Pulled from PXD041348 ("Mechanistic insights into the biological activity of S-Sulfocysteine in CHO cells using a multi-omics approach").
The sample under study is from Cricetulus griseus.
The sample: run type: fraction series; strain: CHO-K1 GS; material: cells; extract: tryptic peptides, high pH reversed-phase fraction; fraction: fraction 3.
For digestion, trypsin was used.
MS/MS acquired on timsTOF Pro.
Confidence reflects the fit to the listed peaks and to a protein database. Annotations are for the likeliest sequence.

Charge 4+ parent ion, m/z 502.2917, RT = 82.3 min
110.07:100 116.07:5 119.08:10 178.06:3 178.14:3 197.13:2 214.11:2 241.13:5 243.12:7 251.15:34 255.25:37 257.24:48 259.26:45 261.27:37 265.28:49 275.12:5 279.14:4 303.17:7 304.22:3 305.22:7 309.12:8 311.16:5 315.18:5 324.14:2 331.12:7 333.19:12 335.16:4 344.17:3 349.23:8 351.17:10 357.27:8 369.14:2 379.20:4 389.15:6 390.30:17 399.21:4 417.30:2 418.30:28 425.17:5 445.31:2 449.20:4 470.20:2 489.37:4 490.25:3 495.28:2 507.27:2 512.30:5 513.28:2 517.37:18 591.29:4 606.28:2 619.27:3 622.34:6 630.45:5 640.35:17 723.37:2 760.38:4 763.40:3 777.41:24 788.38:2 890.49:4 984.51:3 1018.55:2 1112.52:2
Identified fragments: y3 = 399.21 | y4 = 512.30 | y5 = 640.35 | y6 = 777.41 | y7 = 890.49 | y8 = 1018.55 | b1 = 418.30 | b2 = 517.37 | b3 = 630.45 | y5-H2O = 622.34 | y6-NH3 = 760.38 | a1 = 390.30 | a2 = 489.37 | internal QLHQ = 507.27 | immonium H = 110.07 | cleaved tag = 305.22
Ranking:
1. [TMTpro]-LVLTQEQLHQLHSR: 99%
Formula: C82[13C]7H149N25[15N]2O25 | Mass error: -0.8 ppm | Share of listed intensity explained: 36% | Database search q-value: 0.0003 | Order not shown by the fragments: T4-E6, H12-R14